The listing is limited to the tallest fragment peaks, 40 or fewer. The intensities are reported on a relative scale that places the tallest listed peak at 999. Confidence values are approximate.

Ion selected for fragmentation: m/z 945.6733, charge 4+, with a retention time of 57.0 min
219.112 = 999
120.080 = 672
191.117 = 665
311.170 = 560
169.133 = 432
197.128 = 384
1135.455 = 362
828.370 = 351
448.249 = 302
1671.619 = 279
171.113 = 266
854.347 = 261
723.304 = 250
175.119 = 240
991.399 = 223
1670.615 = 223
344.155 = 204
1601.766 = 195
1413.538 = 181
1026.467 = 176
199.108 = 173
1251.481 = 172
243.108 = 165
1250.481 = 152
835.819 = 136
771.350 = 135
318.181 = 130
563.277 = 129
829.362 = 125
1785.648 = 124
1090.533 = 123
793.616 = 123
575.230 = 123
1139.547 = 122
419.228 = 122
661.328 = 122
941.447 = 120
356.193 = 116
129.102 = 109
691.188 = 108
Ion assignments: y1 +R 175.119, y4 +TTA 448.249, y5 +D 563.277, y6 +C(cam) 723.304, y7 +M 854.347, y8 +H 991.399, y10 +GS 1135.455, y11 +D 1250.481, y12 +Y 1413.538, y14 +PC(cam) 1670.615, y14(2+) 835.819, b2 +FA 219.112, b3 +V 318.181, b4 +T 419.228, b6 +NQ 661.328, a2 191.117, int(PV-CO) 169.133, int(AV) 171.113, int(PV) 197.128, int(PT) 199.108, int(NQ) 243.108, int(TNQ) 344.155, int(NQI) 356.193, imm. F 120.080, y11+i 1251.481, y14+i 1671.619
Possible peptides:
1. FAVTNQIGPVK(ac)EDSDPTPGNPC(cam)YDGSHMC(cam)DTTAR [probable, 85%]
2. (ac)-FAVTNQIGPVKEDSDPTPGNPC(cam)YDGSHMC(cam)DTTAR [unlikely, 5%]
The doubt is over which residue is modified.
Chemical formula: C157H239N45O58S3 | Theoretical neutral mass: 3778.6298 Da | Mass error: +9.1 ppm | Intensity explained: 75% | Organism: Homo sapiens

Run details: organism=Homo sapiens. Experimental condition: clinical group: histologically normal; time: adult; material: rectum; extract: basic reversed-phase peptide fractionation; method: basic reversed-phase fractionation, LTQ Orbitrap Elite; fraction: 09. Cleaved with trypsin. The technique used to fragment the peptides was HCD.